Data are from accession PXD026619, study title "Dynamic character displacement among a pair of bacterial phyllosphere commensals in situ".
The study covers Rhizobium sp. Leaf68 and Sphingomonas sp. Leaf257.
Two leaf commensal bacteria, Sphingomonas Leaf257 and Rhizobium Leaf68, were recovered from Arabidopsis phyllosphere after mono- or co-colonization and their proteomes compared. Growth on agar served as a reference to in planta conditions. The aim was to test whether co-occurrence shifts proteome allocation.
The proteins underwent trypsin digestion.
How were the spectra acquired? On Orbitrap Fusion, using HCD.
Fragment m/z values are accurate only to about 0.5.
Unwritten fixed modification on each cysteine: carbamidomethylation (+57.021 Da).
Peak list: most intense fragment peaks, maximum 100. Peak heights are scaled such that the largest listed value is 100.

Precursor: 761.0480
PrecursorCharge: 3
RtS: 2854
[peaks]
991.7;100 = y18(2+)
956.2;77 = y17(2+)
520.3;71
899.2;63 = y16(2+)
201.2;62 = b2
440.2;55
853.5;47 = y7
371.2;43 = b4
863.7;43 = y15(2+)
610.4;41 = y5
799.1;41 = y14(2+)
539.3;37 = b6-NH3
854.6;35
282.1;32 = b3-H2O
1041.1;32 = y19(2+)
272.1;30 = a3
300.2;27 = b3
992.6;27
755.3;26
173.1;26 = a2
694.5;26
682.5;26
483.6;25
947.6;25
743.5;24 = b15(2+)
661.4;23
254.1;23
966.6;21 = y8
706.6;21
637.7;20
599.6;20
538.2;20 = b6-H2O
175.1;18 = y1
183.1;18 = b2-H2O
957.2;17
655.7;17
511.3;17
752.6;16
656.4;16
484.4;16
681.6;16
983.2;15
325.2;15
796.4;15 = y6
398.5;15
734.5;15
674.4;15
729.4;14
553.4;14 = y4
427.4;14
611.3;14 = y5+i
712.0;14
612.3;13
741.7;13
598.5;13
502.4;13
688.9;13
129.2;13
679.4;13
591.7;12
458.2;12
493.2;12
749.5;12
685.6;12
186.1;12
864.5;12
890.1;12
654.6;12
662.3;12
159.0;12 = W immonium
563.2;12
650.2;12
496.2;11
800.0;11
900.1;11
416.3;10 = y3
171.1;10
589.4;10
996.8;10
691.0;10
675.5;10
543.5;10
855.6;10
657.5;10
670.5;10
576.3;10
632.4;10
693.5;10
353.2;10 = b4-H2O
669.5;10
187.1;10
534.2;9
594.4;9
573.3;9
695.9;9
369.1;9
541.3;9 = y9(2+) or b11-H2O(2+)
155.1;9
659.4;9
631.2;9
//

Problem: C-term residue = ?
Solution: Residue: arginine (R).

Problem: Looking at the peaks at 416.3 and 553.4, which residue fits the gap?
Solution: The difference is 137.1, which corresponds to histidine (H), residue mass 137.1.

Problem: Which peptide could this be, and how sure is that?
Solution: EAVANAENATKTDIGWGHQIR
Estimated probability: 0.99

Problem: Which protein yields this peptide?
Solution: Peptide chain release factor 2 (prfB, A0ABU5LQW4, Sphingomonas sanguinis), residues 302 to 322.